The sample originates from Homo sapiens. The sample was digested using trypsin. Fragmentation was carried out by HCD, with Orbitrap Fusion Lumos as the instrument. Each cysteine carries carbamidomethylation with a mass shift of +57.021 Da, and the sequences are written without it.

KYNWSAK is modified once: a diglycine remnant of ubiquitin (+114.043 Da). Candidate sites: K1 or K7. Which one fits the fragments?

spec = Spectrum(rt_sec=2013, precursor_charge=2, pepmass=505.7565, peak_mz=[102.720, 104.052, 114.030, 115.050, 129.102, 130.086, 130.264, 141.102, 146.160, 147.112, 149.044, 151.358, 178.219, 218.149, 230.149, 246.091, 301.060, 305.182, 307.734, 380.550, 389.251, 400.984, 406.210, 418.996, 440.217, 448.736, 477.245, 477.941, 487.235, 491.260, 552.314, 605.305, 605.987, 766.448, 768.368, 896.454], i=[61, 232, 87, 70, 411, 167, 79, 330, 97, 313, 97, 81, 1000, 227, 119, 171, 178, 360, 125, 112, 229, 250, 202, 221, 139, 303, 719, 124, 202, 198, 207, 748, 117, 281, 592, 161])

The modification lies on K1, hence K[GG]YNWSAK. Evidence: y1 at 147.112, y3 at 305.182 and y6 at 768.368. Fits K1. Does not fit K7.

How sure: high, 99%
Fragment annotation:
y1-H2O 129.102
y1-NH3 130.086
y1 147.112
y2 218.149
y3 305.182
b2 406.210
y4 491.260
y5 605.305
y6 768.368